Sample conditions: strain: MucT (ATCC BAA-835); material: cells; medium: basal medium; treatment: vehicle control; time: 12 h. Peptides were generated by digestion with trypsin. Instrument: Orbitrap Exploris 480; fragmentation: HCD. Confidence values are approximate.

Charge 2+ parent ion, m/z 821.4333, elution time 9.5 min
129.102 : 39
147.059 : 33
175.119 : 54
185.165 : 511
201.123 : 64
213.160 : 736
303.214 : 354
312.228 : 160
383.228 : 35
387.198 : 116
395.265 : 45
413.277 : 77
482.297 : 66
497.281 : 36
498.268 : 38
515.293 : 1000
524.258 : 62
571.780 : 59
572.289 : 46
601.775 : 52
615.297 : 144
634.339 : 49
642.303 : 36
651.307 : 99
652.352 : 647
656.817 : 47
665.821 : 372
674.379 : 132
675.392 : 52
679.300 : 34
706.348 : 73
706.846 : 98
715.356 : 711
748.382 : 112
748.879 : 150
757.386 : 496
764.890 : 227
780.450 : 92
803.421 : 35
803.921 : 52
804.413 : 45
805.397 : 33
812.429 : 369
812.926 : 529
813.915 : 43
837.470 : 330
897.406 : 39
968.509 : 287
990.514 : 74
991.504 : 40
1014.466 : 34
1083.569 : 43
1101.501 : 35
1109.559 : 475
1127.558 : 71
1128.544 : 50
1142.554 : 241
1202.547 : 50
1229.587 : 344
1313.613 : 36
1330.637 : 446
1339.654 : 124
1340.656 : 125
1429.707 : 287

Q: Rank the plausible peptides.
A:
- IVVTSC[Propionamide]MGKHPDRK - highly likely

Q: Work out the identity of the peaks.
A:
y2+: 303.214
y4+: 515.293
y5+: 652.352
y6+: 780.450
y7+: 837.470
y8+: 968.509
y9+: 1142.554
y9++: 571.780
y10+: 1229.587
y10++: 615.297
y11+: 1330.637
y11++: 665.821
y12+: 1429.707
y12++: 715.356
y13++: 764.890
b2+: 213.160
b3+: 312.228
b4+: 413.277
b7+: 805.397
b9+: 990.514
b12+: 1339.654
b13++: 748.382
y1-H2O+: 129.102
y4-H2O+: 497.281
y4-NH3+: 498.268
y5-H2O+: 634.339
y11-NH3+: 1313.613
y11-H2O++: 656.817
y12-H2O++: 706.348
y12-NH3++: 706.846
b4-H2O+: 395.265
b5-H2O+: 482.297
b10-H2O+: 1109.559
a2+: 185.165
precursor-H2O++: 812.429
precursor-NH3++: 812.926
int. VT: 201.123
b13++ isotope: 748.879
b12+ isotope: 1340.656